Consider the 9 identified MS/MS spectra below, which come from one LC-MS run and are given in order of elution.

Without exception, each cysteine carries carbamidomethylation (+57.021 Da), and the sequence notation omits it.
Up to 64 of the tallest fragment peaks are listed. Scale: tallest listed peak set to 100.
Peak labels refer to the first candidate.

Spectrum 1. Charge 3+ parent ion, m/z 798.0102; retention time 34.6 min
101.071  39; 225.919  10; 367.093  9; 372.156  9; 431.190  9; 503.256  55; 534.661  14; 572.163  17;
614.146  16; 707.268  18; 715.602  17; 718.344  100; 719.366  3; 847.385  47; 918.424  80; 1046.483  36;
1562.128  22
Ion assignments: 503.256 -> y4 | 718.344 -> y6 +SQ | 847.385 -> y7 +E | 918.424 -> y8 +A | 1046.483 -> y9 +Q | 431.190 -> b4 | 101.071 -> imm. Q
ID: SSQQSGDVAENQDQAESQAQER [90%]
Modifications: none | Cleavages seen: 6 of 21

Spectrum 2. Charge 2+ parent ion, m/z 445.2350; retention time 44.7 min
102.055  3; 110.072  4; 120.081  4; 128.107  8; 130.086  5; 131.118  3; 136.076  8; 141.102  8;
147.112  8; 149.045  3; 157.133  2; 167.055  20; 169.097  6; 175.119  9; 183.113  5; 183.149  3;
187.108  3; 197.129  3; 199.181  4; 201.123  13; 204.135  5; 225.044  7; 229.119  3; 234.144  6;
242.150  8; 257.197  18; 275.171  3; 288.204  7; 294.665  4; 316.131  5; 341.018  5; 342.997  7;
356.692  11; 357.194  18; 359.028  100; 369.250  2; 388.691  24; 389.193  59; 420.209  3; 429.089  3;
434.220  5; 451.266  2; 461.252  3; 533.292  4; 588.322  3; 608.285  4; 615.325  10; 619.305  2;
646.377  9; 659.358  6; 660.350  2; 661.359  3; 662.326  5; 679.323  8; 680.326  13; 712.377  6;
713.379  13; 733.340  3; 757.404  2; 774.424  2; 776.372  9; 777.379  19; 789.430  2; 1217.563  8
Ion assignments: 147.112 -> y1 +K | 204.135 -> y2 +G | 275.171 -> y3 +A | 461.252 -> y4 +W | 608.285 -> y5 +M(ox) | 679.323 -> y6 +A | 776.372 -> y7 +P | 388.691 -> y7^2 | 130.086 -> y1-NH3 | 187.108 -> y2-NH3 | 615.325 -> y6-CH4SO | 712.377 -> y7-CH4SO | 356.692 -> y7-CH4SO^2 | 183.149 -> a2
ID: IPAM(ox)WAGK [90%]
Modifications: oxidation on M4 | Cleavages seen: 7 of 7

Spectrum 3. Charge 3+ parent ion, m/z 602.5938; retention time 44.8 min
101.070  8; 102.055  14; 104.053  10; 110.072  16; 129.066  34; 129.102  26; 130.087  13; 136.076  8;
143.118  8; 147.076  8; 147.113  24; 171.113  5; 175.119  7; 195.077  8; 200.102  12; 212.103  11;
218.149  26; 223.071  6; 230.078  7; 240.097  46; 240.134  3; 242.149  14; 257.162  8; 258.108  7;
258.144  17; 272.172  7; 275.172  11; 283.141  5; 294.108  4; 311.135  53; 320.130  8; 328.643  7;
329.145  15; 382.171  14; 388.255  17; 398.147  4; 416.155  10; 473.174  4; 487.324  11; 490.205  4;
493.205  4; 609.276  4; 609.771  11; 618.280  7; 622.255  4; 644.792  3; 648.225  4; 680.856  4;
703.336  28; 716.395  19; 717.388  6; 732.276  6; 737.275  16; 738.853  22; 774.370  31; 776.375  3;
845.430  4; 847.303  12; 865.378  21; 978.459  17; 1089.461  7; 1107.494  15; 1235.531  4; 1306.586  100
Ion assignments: 147.113 -> y1 +K | 275.172 -> y2 +Q | 388.255 -> y3 +L | 487.324 -> y4 +V | 716.395 -> y6 +ND | 845.430 -> y7 +E | 416.155 -> b3 +DYH | 473.174 -> b4 +G | 732.276 -> b6 +QM | 847.303 -> b7 +D | 129.102 -> y1-H2O | 130.087 -> y1-NH3 | 257.162 -> y2-H2O | 258.144 -> y2-NH3 | 398.147 -> b3-H2O | 101.070 -> imm. Q | 102.055 -> imm. E | 104.053 -> imm. M | 110.072 -> imm. H | 136.076 -> imm. Y
ID: DYHGQMDNENDVLQK [99%]
Modifications: none | Cleavages seen: 10 of 14
Probably mixed in: EQAAVAQEIKDECDAK, charge 3, m/z 602.28; its peaks: 218.149 -> y2 | 258.108 -> b2 | 329.145 -> b3 | 493.205 -> y4 | 737.275 -> y6 | 978.459 -> y8 | 1107.494 -> y9 | 1306.586 -> y11

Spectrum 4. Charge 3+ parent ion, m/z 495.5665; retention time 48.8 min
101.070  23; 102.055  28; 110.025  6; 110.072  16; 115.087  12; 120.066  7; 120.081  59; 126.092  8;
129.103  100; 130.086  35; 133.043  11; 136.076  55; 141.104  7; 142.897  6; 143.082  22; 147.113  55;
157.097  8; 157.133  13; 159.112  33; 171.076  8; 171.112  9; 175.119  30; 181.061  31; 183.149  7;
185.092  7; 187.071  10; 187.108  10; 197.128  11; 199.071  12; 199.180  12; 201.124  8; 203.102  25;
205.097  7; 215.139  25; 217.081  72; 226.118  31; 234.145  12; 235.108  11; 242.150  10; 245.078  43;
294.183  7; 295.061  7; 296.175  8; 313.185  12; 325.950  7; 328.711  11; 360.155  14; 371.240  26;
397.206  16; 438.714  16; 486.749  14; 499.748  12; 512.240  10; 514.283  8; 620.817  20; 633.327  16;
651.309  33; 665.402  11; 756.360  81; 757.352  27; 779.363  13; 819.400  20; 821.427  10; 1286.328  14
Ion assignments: 147.113 -> y1 +K | 234.145 -> y2 +S | 397.206 -> y3 +Y | 512.240 -> y4 +D | 756.360 -> y6 +PF | 499.748 -> y8^2 +NK | 620.817 -> y10^2 +LE | 245.078 -> b2 +DE | 129.103 -> y1-H2O | 130.086 -> y1-NH3 | 217.081 -> a2 | 360.155 -> internal-PFD | 102.055 -> imm. E | 120.081 -> imm. F | 136.076 -> imm. Y
ID: DELENKPFDYSK [99%]
Modifications: none | Cleavages seen: 7 of 11

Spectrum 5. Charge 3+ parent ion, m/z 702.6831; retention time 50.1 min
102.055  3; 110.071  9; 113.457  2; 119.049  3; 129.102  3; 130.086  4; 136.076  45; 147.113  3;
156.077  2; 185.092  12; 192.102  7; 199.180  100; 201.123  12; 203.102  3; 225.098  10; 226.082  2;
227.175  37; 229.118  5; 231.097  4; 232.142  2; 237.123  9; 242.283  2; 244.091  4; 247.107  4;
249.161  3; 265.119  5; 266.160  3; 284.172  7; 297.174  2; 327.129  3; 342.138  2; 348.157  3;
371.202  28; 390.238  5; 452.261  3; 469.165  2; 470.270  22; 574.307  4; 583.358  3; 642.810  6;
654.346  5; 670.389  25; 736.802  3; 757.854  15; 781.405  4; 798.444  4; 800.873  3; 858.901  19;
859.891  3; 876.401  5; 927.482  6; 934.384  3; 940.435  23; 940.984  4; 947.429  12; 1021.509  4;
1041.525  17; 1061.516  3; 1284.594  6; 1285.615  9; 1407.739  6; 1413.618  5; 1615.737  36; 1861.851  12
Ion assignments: 147.113 -> y1 +K | 284.172 -> y2 +H | 371.202 -> y3 +S | 470.270 -> y4 +V | 583.358 -> y5 +I | 670.389 -> y6 +S | 798.444 -> y7 +Q | 927.482 -> y8 +E | 1041.525 -> y9 +N | 1284.594 -> y11 +NE | 642.810 -> y11^2 | 757.854 -> y13^2 +TE | 1615.737 -> y14 +T | 858.901 -> y15^2 +T | 940.435 -> y16^2 +Y | 227.175 -> b2 +LL | 390.238 -> b3 +Y | 129.102 -> y1-H2O | 130.086 -> y1-NH3 | 266.160 -> y2-H2O | 452.261 -> y4-H2O | 781.405 -> y7-NH3 | 1861.851 -> y16-H2O | 199.180 -> a2 | 185.092 -> internal-TT-H2O | 201.123 -> internal-SI | 203.102 -> internal-TT | 225.098 -> internal-SH | 226.082 -> internal-EN-H2O | 231.097 -> internal-TE | 237.123 -> internal-YT-CO | 244.091 -> internal-EN | 247.107 -> internal-YT-H2O | 265.119 -> internal-YT | 102.055 -> imm. E | 110.071 -> imm. H | 136.076 -> imm. Y
ID: LLYTTTENENEQSIVSHK [99%]
Modifications: none | Cleavages seen: 14 of 17

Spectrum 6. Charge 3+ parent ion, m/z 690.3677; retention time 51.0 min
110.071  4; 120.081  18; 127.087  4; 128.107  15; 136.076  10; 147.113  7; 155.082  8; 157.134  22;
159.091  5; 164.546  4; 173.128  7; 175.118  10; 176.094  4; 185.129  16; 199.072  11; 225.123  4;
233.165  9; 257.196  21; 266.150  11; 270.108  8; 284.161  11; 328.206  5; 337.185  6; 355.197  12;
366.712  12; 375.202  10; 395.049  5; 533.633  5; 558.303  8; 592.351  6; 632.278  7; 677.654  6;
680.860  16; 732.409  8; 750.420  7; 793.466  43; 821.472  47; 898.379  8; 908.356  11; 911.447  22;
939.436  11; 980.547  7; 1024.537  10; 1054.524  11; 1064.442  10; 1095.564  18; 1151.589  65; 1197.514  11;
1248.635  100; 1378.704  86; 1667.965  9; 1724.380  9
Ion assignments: 147.113 -> y1 +K | 558.303 -> y4 +PQW | 1054.524 -> y9 | 1151.589 -> y10 +P | 1248.635 -> y11 +P | 592.351 -> b6 | 750.420 -> b8 +AS | 821.472 -> b9 +A | 120.081 -> b2-NH3^2 | 732.409 -> b8-H2O | 366.712 -> b8-H2O^2 | 793.466 -> a9 | 266.150 -> internal-PPA | 337.185 -> internal-PPAA | 159.091 -> imm. W
ID: RVPPAAASAPPPAQAEPQWK [90%]
Modifications: none | Cleavages seen: 7 of 19

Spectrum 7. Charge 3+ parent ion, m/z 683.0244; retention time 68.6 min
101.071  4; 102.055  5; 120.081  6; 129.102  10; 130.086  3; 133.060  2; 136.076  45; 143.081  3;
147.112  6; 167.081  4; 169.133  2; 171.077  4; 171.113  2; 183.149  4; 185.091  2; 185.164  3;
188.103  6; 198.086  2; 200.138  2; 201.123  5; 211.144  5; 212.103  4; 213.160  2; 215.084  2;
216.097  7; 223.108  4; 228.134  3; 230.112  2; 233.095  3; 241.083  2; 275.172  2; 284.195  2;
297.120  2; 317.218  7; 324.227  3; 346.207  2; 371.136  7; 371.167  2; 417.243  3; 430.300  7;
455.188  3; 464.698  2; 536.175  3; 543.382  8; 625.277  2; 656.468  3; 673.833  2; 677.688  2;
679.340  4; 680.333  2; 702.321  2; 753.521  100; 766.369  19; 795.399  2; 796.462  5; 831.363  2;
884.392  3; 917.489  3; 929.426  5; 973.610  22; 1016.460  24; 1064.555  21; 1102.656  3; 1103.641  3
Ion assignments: 147.112 -> y1 +K | 317.218 -> y3 +GL | 430.300 -> y4 +L | 543.382 -> y5 +L | 656.468 -> y6 +L | 753.521 -> y7 +P | 973.610 -> y9 +GY | 1102.656 -> y10 +E | 216.097 -> b2 +NT | 702.321 -> b6 | 129.102 -> y1-H2O | 130.086 -> y1-NH3 | 198.086 -> b2-H2O | 464.698 -> b8-NH3^2 | 188.103 -> a2 | 171.113 -> internal-LG | 183.149 -> internal-PL-CO | 211.144 -> internal-PL | 212.103 -> internal-PN | 284.195 -> internal-LLG | 324.227 -> internal-PLL | 455.188 -> internal-PNNE | 102.055 -> imm. E | 136.076 -> imm. Y
ID: NTM(ox)KPNNEEGYPLLLGLK [99%]
Modifications: oxidation on M3 | Cleavages seen: 10 of 17

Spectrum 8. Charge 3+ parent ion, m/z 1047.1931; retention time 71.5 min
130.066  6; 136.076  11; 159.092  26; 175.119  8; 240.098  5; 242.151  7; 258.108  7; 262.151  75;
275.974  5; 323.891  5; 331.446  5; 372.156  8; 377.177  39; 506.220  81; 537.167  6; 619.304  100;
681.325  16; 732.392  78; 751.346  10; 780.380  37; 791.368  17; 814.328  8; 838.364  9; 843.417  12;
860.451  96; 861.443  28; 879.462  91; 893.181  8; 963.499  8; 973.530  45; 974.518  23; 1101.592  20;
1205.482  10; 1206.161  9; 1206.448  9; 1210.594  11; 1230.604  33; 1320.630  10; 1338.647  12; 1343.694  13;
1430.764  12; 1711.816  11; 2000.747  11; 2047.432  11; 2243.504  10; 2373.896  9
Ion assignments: 175.119 -> y1 +R | 262.151 -> y2 +S | 377.177 -> y3 +D | 506.220 -> y4 +E | 619.304 -> y5 +L | 732.392 -> y6 +L | 860.451 -> y7 +Q | 973.530 -> y8 +I | 1101.592 -> y9 +Q | 1343.694 -> y11 +LE | 1430.764 -> y12 +S | 681.325 -> b6 | 780.380 -> b7 +V | 879.462 -> b8 +V | 1210.594 -> b11 +TET | 1338.647 -> b12 +Q | 791.368 -> b14^2 +NE | 843.417 -> y7-NH3 | 861.443 -> b8-H2O | 1320.630 -> b12-H2O | 240.098 -> internal-EQ-H2O | 242.151 -> internal-QI | 258.108 -> internal-EQ
ID: VIDHTDVVTETQNEQSLEQIQLLEDSR [90%]
Modifications: none | Cleavages seen: 17 of 26

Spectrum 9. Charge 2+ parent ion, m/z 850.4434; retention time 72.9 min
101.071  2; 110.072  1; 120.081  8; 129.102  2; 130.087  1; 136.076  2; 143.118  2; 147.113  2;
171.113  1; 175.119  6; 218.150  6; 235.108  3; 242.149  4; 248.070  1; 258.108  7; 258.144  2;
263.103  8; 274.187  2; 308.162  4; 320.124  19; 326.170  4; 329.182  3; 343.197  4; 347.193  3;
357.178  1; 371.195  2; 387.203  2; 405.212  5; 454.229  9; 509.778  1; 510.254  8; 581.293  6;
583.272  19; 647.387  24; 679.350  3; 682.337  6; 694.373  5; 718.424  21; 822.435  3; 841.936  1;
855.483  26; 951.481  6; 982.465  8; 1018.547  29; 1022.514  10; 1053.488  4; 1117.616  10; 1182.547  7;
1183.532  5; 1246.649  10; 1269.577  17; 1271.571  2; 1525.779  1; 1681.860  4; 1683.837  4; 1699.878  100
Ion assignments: 175.119 -> y1 +R | 274.187 -> y2 +V | 647.387 -> y5 +PYL | 718.424 -> y6 +A | 855.483 -> y7 +H | 1018.547 -> y8 +Y | 509.778 -> y8^2 | 1117.616 -> y9 +V | 1246.649 -> y10 +E | 326.170 -> b3 +(pyro)-QTL | 454.229 -> b4 +Q | 583.272 -> b5 +E | 682.337 -> b6 +V | 982.465 -> b8 +YH | 1525.779 -> b13 | 679.350 -> y11-NH3^2 | 308.162 -> b3-H2O | 841.936 -> precursor-NH3^2 | 1699.878 -> precursor | 242.149 -> internal-LQ | 258.108 -> internal-QE | 343.197 -> internal-TLQ | 357.178 -> internal-QEV | 371.195 -> internal-LQE | 101.071 -> imm. Q | 110.072 -> imm. H | 136.076 -> imm. Y
ID: (pyro)-QTLQEVYHAPYLVR [99%]
Modifications: cyclisation to pyroglutamate on the N-terminus | Cleavages seen: 9 of 13
Probably mixed in: FDGLSCAEQLAYEAK, charge 2, m/z 851.39; its peaks: 147.113 -> y1 | 218.150 -> y2 | 263.103 -> b2 | 320.124 -> b3 | 347.193 -> y3 | 510.254 -> y4 | 581.293 -> y5 | 694.373 -> y6 | 822.435 -> y7 | 951.481 -> y8 | 1022.514 -> y9 | 1182.547 -> y10 | 1269.577 -> y11

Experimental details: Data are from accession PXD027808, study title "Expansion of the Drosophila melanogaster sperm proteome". Material from Drosophila melanogaster was analysed. Conditions of this sample: strain: w1118; material: sperm from seminal vesicles; time: 7 days old; medium: cornmeal medium. Protease used: trypsin. Instrument | Q Exactive.